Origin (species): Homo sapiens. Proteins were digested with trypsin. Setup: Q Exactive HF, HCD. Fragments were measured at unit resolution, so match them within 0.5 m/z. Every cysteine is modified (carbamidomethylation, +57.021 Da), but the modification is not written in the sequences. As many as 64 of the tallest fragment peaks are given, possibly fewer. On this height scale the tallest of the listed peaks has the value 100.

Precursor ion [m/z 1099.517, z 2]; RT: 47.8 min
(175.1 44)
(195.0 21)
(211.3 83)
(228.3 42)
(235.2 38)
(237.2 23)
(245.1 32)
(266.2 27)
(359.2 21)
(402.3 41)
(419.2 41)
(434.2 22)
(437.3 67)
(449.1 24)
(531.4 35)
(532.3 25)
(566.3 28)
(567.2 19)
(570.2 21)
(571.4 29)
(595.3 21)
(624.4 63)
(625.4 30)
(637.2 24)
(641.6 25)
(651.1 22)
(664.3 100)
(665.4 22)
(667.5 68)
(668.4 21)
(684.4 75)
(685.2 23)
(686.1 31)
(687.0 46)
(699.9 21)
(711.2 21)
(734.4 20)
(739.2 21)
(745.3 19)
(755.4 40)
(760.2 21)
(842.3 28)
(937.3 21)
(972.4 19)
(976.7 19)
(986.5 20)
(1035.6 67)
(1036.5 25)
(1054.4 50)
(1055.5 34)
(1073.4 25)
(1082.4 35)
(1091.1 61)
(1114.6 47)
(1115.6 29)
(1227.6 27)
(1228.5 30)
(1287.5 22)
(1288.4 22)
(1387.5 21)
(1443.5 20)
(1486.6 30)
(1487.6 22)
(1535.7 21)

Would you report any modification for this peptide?
No, there is none to report.

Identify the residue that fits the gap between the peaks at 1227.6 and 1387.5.
Peak-to-peak difference 159.9; matches cysteine (C) with carbamidomethylation, residue mass 160.0.

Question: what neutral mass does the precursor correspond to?
A neutral mass of 2197.019 Da follows from (m/z − 1.00728) × 2.

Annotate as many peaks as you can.
b6 (664.3), y6 (684.4), y11 (1114.6), b12^2 (687.0), y1 (175.1), b2 (228.3), y3-NH3 (402.3), y3 (419.2), y7 (755.4), b10^2 (571.4), y11 13C (1115.6), y12 (1227.6), a4 (434.2), b6 13C (665.4), y13 (1387.5), b13 (1443.5)

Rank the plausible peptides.
ARPHSDFCLGCAAAPPAPFR
Confidence in the match: confident, 99%
Next best: none